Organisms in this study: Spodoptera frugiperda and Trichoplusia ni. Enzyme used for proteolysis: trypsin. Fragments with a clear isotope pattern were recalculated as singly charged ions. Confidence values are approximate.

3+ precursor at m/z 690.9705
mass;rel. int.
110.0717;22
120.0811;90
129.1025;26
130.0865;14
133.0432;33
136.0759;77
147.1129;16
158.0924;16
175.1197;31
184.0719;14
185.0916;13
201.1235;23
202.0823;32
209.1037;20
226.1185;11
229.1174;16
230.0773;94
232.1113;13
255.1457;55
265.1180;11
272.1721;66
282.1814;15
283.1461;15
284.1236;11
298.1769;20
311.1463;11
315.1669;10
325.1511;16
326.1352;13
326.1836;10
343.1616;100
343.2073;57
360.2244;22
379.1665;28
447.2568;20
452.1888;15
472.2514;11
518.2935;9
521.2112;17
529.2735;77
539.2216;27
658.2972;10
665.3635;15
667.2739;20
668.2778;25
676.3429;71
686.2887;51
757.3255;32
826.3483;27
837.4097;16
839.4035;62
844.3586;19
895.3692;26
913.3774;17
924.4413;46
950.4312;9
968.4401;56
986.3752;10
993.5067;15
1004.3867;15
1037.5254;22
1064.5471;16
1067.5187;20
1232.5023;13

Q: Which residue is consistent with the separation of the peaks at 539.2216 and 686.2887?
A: The peaks are 147.0671 apart, matching phenylalanine (F) with residue mass 147.0684.

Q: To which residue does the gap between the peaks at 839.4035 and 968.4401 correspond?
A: The interval measures 129.0366 and matches glutamate (E), residue mass 129.0426.

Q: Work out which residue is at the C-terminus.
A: Residue: arginine (R).

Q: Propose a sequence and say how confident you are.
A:
- HAQDSFASC(cam)VEYFGEAPR (prob. 99%)

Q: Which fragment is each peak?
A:
| m/z | ion |
|---|---|
| 110.0717 | immonium H |
| 120.0811 | immonium F |
| 133.0432 | immonium C(cam) |
| 136.0759 | immonium Y |
| 158.0924 | y1-NH3 |
| 175.1197 | y1 |
| 201.1235 | internal VE-CO |
| 209.1037 | b2 |
| 229.1174 | internal VE |
| 255.1457 | y2-NH3 |
| 272.1721 | y2 |
| 326.1836 | y3-NH3 |
| 343.2073 | y3 |
| 379.1665 | b7 2+ |
| 452.1888 | b4 |
| 472.2514 | y4 |
| 521.2112 | b5-H2O |
| 529.2735 | y5 |
| 539.2216 | b5 |
| 658.2972 | a6 |
| 668.2778 | b6-H2O |
| 676.3429 | y6 |
| 686.2887 | b6 |
| 757.3255 | b7 |
| 826.3483 | b8-H2O |
| 839.4035 | y7 |
| 844.3586 | b8 |
| 950.4312 | y8-H2O |
| 968.4401 | y8 |
| 986.3752 | b9-H2O |
| 1004.3867 | b9 |
| 1067.5187 | y9 |
| 1232.5023 | b11 |

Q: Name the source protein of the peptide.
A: Formin-like protein isoform X1 (LOC118268827, A0A9R0EJM8, Spodoptera frugiperda), residues 938 to 955; number of other genes with the same peptide: 2.